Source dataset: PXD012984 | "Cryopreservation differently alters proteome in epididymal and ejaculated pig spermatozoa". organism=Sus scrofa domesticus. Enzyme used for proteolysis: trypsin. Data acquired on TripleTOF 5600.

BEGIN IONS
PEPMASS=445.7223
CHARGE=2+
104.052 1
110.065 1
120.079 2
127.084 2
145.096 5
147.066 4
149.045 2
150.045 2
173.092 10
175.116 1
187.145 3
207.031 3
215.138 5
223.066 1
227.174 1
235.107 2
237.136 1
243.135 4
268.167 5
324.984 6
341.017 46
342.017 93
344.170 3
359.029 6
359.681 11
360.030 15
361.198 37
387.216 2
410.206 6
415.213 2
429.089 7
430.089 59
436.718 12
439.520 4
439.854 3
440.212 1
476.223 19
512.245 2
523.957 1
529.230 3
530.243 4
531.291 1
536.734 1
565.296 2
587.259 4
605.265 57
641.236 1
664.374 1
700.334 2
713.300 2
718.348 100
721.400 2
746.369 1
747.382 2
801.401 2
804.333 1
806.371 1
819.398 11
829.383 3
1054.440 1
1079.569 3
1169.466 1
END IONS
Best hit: ATLEDWR, very high
Modifications: none
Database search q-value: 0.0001
Neutral mass: 889.430 Da
Order taken from the database: none
Peak assignments: 145.096 = a2 | 173.092 = b2 | 175.116 = y1 | 187.145 = int. TL-CO | 215.138 = int. TL | 243.135 = int. LE | 268.167 = b3-H2O | 344.170 = y2-NH3 | 359.681 = y5^2 | 361.198 = y2 | 410.206 = y6^2 | 415.213 = b4 | 436.718 = parent-H2O^2 | 476.223 = y3 | 512.245 = b5-H2O | 530.243 = b5 | 587.259 = y4-H2O | 605.265 = y4 | 700.334 = y5-H2O | 718.348 = y5 | 801.401 = y6-H2O | 819.398 = y6